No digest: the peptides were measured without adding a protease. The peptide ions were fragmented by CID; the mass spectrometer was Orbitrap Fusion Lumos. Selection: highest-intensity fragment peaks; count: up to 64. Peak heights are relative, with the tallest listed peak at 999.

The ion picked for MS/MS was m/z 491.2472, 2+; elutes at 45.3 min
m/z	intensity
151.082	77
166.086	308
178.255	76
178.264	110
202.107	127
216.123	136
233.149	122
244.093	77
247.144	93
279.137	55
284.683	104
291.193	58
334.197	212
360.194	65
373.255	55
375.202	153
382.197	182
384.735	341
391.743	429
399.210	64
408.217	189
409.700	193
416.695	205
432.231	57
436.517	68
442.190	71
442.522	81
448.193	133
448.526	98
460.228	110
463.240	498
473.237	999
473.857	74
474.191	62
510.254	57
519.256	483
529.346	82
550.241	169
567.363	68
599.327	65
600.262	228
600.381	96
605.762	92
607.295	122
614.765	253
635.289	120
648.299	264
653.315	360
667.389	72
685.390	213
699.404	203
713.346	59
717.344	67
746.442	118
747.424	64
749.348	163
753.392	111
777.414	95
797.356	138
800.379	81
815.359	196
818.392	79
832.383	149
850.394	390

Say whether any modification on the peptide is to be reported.
No, nothing to report.

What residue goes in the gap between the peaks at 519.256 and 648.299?
Observed 129.043, residue mass 129.043, matched to glutamate (E).

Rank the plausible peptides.
FVQGSETTL
Match probability: 99%
Alternative assignments: none close

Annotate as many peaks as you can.
  233.149 y_2
  247.144 b_2
  334.197 y_3
  375.202 b_3
  463.240 y_4
  519.256 b_5
  607.295 y_6
  648.299 b_6
  717.344 y_7-H2O
  749.348 b_7
  832.383 b_8-H2O
  850.394 b_8

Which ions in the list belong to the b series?
b2, b3, b5, b6, b7 and b8.

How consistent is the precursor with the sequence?
Error -1.7 ppm vs. calculated m/z 491.2480.